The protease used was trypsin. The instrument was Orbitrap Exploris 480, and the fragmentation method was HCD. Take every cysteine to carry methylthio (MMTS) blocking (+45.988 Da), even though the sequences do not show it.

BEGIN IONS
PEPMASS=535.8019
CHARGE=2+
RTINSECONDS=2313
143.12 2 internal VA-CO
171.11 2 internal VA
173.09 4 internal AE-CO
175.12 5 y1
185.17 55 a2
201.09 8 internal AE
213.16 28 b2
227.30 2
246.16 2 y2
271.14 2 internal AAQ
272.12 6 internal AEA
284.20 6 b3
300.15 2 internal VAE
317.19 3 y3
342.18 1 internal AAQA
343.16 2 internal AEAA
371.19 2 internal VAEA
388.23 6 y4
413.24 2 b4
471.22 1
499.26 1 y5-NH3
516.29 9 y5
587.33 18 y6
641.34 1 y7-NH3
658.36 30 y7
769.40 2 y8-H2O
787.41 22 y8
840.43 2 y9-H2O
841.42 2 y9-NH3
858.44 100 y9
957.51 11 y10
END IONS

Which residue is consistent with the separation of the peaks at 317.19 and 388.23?
The gap comes to 71.04. The residue that fits is alanine (A), residue mass 71.04.

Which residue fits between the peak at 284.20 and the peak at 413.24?
Spacing 129.04 -> glutamate (E), residue mass 129.04.

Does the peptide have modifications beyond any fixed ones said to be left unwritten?
Modifications to report: none.

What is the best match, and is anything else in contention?
IVAEAAQAAAR [almost certain]

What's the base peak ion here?
The peak at m/z 858.44 is y9: the last 9 residues (AEAAQAAAR), charge 1+.

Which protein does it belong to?
Nodulin-related protein 1 (NRP1, Q9ZQ80), residues 74 to 84 (shared; other genes: 3).

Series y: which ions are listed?
y1, y2, y3, y4, y5, y6, y7, y8, y9 and y10.

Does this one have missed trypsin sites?
Missed cleavages: none.